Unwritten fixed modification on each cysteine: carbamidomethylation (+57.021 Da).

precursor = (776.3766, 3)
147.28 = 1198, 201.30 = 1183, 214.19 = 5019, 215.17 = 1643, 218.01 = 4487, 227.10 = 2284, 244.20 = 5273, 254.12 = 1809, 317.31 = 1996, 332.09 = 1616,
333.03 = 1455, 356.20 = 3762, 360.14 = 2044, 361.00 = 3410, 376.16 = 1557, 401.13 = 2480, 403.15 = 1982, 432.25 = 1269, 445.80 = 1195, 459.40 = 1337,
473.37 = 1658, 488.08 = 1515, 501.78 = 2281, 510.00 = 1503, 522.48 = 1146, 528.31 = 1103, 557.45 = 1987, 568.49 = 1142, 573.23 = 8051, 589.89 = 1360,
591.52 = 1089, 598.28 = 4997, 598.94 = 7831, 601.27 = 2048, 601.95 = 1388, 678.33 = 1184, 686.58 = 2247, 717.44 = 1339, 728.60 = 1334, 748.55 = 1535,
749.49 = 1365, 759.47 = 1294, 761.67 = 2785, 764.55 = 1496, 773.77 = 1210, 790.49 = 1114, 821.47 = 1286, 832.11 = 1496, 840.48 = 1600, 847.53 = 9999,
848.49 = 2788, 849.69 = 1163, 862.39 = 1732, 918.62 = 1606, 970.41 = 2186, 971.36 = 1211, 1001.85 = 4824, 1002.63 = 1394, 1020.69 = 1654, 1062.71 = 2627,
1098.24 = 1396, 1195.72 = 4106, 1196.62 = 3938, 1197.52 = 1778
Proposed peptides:
  MAELGVFGITIPEEYGGMGMPK	50%
  MAELGVFGLTIPEEYGGMGMPK	50%
Leucine and isoleucine cannot be told apart here.
Observed mass: 2326.108 Da
Peak identities for the first candidate:
147.28 = 1198 y1, 201.30 = 1183 none, 214.19 = 5019 none, 215.17 = 1643 none, 218.01 = 4487 none, 227.10 = 2284 y2-NH3, 244.20 = 5273 y2, 254.12 = 1809 none, 317.31 = 1996 none, 332.09 = 1616 b3,
333.03 = 1455 none, 356.20 = 3762 none, 360.14 = 2044 none, 361.00 = 3410 none, 376.16 = 1557 none, 401.13 = 2480 none, 403.15 = 1982 none, 432.25 = 1269 y4, 445.80 = 1195 none, 459.40 = 1337 none,
473.37 = 1658 none, 488.08 = 1515 none, 501.78 = 2281 none, 510.00 = 1503 none, 522.48 = 1146 none, 528.31 = 1103 none, 557.45 = 1987 none, 568.49 = 1142 none, 573.23 = 8051 none, 589.89 = 1360 none,
591.52 = 1089 none, 598.28 = 4997 y11++, 598.94 = 7831 none, 601.27 = 2048 b6, 601.95 = 1388 none, 678.33 = 1184 none, 686.58 = 2247 none, 717.44 = 1339 none, 728.60 = 1334 none, 748.55 = 1535 b7,
749.49 = 1365 none, 759.47 = 1294 none, 761.67 = 2785 none, 764.55 = 1496 none, 773.77 = 1210 none, 790.49 = 1114 y15++, 821.47 = 1286 none, 832.11 = 1496 none, 840.48 = 1600 y8, 847.53 = 9999 none,
848.49 = 2788 none, 849.69 = 1163 none, 862.39 = 1732 none, 918.62 = 1606 b9, 970.41 = 2186 none, 971.36 = 1211 none, 1001.85 = 4824 none, 1002.63 = 1394 none, 1020.69 = 1654 none, 1062.71 = 2627 none,
1098.24 = 1396 none, 1195.72 = 4106 y11, 1196.62 = 3938 none, 1197.52 = 1778 none

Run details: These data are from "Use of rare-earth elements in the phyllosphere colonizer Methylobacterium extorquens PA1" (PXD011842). In terms of species, the sample is from Methylorubrum extorquens PA1. The sample: strain: PA1; material: bacterial cells. Protein digestion was performed with trypsin. Fragmentation by HCD; spectra measured on Orbitrap Fusion. Expect fragment mass errors of up to 0.5 m/z.